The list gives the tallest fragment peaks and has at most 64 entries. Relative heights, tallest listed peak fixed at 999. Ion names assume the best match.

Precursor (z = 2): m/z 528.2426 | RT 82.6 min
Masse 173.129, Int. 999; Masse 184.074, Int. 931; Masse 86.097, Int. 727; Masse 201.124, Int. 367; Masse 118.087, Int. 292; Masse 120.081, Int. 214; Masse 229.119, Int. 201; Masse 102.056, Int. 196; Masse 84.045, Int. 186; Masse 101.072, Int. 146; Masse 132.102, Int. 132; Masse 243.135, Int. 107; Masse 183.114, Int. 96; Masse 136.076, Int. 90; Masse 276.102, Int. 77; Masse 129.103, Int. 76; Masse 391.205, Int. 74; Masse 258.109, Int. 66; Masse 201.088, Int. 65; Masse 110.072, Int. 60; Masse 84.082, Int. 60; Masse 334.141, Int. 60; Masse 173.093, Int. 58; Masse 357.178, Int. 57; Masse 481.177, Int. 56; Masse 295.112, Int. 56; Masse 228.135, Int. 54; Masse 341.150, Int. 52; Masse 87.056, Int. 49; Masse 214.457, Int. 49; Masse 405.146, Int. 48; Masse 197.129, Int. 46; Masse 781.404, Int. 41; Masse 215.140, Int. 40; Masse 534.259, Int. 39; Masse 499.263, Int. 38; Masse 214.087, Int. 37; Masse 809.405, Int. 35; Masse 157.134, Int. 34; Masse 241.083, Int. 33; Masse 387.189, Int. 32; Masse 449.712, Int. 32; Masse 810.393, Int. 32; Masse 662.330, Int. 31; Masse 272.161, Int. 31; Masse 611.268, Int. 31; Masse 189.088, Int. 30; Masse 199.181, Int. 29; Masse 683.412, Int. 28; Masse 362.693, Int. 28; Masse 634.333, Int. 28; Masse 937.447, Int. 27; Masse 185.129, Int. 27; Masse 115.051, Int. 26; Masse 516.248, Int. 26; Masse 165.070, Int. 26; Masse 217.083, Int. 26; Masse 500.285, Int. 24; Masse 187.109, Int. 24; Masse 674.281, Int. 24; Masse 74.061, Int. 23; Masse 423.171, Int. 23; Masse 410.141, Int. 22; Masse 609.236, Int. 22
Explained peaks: {"118.087": "y1", "201.124": "b2", "272.161": "b3", "387.189": "b4", "534.259": "b5", "229.119": "y2-H2O", "357.178": "y3-H2O", "183.114": "b2-H2O", "516.248": "b5-H2O", "173.129": "a2", "157.134": "internal LA-CO", "185.129": "internal LA", "258.109": "internal QE", "276.102": "internal M[Oxidation]Q", "295.112": "internal FM[Oxidation]", "334.141": "internal ADF", "405.146": "internal M[Oxidation]QE", "410.141": "internal DFM[Oxidation]", "423.171": "internal FM[Oxidation]Q", "481.177": "internal ADFM[Oxidation]", "84.045": "imm E-H2O", "86.097": "imm L/I", "101.072": "imm Q", "102.056": "imm E", "120.081": "imm F"}
Suggested sequence: SLADFM[Oxidation]QEV (99%)
Mods: oxidation on M6 | Formula: C45H70N10O17S | Calculated monoisotopic mass: 1054.4641 Da | Precursor mass error: +6.2 ppm | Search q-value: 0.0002 | Protein: CCR4-NOT transcription complex subunit 1 (CNOT1, A5YKK6) | Protein's organism: Homo sapiens | Measured neutral mass: 1054.471 Da | Residues whose order the peaks leave open: S1-L2, M6-E8

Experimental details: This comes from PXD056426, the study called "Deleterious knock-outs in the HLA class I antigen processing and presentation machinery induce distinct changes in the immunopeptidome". The sample was taken from Homo sapiens. Conditions of this sample: strain: HAP1; material: cultured cells; extract: HLA class I immunopeptides (W6/32 immunoprecipitation). The peptides went into the measurement without being digested by a protease. The peptide ions were fragmented by HCD; the mass spectrometer was Q Exactive HF.